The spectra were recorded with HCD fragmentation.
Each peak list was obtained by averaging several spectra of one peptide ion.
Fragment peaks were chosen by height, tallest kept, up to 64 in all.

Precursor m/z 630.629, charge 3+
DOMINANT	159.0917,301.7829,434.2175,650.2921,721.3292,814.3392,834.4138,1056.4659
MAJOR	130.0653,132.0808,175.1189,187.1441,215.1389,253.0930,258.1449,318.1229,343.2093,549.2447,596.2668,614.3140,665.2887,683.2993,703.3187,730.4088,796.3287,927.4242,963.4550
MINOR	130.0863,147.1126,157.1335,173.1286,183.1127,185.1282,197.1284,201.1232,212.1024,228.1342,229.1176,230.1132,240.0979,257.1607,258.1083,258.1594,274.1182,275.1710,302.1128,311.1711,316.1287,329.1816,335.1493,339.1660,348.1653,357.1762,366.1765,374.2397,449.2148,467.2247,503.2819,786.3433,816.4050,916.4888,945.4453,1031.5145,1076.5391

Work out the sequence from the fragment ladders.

Precursor m/z 630.629, charge 3+, neutral mass 1888.865 Da.

Reading the y ions from the C-terminus, with water plus a proton (19.018) as the start:
y1 175.1189: +156.1011 = R
y? 335.1493: +160.0304 = a gap that fits C + G (order open)
y? 434.2175: +99.0682 = V
y? 549.2447: +115.0272 = D
y? 650.2921: +101.0474 = T
y? 721.3292: +71.0371 = A
y? 834.4138: +113.0846 = L/I
y? 963.4550: +129.0412 = E
y? 1076.5391: +113.0841 = L/I
Between the last y ion and the whole peptide (MH+): 813.33 = a gap (residues unknown)

In the b series, reading runs from the N-terminus and begins at a proton (1.007):
b2 253.0930: +252.0857 = a gap that fits D + H (order open)
b3 366.1765: +113.0835 = L/I
b4 467.2247: +101.0482 = T
b5 596.2668: +129.0421 = E
b6 683.2993: +87.0325 = S
b7 814.3392: +131.0399 = M
b8 927.4242: +113.0850 = L/I
b9 1056.4659: +129.0417 = E

Result: [gap 252.0857]LTESMLELATDV[gap 160.0304]R, incomplete where a mass is shown. Leu and Ile weigh the same, so both are written L.

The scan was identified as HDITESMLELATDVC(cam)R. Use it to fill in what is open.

HD weighs 252.086, for the gap of 252.0857.
C(cam) weighs 160.031, for the gap of 160.0304.
Whole peptide: calculated 1888.866 Da, measured 1888.865.

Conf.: 99%
Fragment assignments:
* 721.3292 = y6+
* 650.2921 = y5+
* 814.3392 = b7+
* 434.2175 = y3+
* 1056.4659 = b9+
* 834.4138 = y7+
* 683.2993 = b6+
* 796.3287 = b7-H2O+
* 665.2887 = b6-H2O+
* 549.2447 = y4+
* 927.4242 = b8+
* 175.1189 = y1+
* 963.4550 = y8+
* 215.1389 = int(IT)
* 187.1441 = int(IT-CO)
* 253.0930 = b2+
* 703.3187 = y6-H2O+
* 596.2668 = b5+
* 318.1229 = y2-NH3+
* 366.1765 = b3+
* 335.1493 = y2+
* 945.4453 = y8-H2O+
* 201.1232 = int(DI-CO)
* 816.4050 = y7-H2O+
* 197.1284 = int(IT-H2O)
* 467.2247 = b4+
* 786.3433 = a7+
* 157.1335 = int(LA-CO)
* 185.1282 = int(LA)
* 449.2148 = b4-H2O+
* 348.1653 = b3-H2O+
* 229.1176 = int(DI)
* 1076.5391 = y9+